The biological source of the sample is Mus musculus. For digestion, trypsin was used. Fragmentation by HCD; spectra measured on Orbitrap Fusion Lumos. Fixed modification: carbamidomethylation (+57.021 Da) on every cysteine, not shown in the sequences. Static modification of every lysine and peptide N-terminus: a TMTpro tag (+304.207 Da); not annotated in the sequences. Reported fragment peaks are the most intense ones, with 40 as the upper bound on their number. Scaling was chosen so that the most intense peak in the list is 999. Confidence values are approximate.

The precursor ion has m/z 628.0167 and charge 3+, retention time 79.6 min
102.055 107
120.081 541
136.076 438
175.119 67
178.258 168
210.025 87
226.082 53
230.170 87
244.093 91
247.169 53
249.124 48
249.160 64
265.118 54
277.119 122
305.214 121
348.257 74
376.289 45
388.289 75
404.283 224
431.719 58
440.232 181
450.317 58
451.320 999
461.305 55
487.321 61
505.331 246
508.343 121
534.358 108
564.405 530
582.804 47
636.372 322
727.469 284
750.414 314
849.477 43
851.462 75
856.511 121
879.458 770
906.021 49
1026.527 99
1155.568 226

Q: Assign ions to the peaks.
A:
451.320 y1
564.405 y2
727.469 y3
856.511 y4
404.283 b1
505.331 b2
636.372 b3
750.414 b4
879.458 b5
1026.527 b6
1155.568 b7
487.321 b2-H2O
376.289 a1
851.462 a5
226.082 internal NE-H2O
244.093 internal NE
249.124 internal EF-CO
277.119 internal EF
102.055 immonium E
120.081 immonium F
136.076 immonium Y
305.214 tag ion

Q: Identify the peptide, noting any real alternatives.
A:
1. VTMNEFEYLK, 99%

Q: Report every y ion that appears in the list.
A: y1, y2, y3 and y4.

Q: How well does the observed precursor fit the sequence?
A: Error +4.2 ppm vs. calculated m/z 628.0140.

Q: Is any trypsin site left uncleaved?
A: No, none.